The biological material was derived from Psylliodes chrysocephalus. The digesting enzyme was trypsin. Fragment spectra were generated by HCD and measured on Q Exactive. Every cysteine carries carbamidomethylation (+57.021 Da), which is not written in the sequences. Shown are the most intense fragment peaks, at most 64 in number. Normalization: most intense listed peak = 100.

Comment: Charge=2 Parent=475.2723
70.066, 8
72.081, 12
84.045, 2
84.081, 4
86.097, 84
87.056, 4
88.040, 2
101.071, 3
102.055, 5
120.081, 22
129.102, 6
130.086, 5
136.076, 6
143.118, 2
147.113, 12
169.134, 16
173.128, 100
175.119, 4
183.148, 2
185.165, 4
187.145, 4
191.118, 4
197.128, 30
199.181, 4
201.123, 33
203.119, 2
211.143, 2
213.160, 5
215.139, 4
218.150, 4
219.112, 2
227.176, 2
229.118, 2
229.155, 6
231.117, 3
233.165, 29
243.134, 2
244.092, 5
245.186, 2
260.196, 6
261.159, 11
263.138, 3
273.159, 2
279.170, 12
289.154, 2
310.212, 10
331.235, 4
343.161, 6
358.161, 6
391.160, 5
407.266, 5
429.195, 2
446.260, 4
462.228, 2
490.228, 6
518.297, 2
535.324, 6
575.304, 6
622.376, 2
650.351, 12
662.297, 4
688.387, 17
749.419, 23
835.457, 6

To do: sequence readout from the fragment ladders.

Precursor record: m/z 475.2723 | charge 2+ | neutral mass 948.530 Da.

Series: y; read from: C-terminus; start: water plus a proton (19.018):
y1 147.113: +128.095 = K
y2 260.196: +113.083 = L/I
y3 407.266: +147.070 = F
y4 535.324: +128.058 = Q
y5 650.351: +115.027 = D
y6 749.419: +99.068 = V
From the final y ion to the whole peptide (MH+): 200.12 = tentatively L/I + S, or T + V, order unknown

Sequence with mass gaps: {200.12}VDQFLK. Any L could be I.

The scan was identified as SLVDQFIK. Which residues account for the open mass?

200.12 = SL (calculated 200.116)
Peptide mass: 948.528 Da (calculated).

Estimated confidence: 0.99
Ion assignments:
147.113: y1
260.196: y2
407.266: y3
535.324: y4
650.351: y5
749.419: y6
201.123: b2
129.102: y1-H2O
130.086: y1-NH3
518.297: y4-NH3
173.128: a2
185.165: int. LV-CO
213.160: int. LV
233.165: int. FI-CO
244.092: int. DQ
261.159: int. FI
343.161: int. VDQ
391.160: int. DQF
490.228: int. VDQF
72.081: immonium V
84.045: immonium Q-NH3
84.081: immonium K-NH3
86.097: immonium L/I
88.040: immonium D
101.071: immonium Q
120.081: immonium F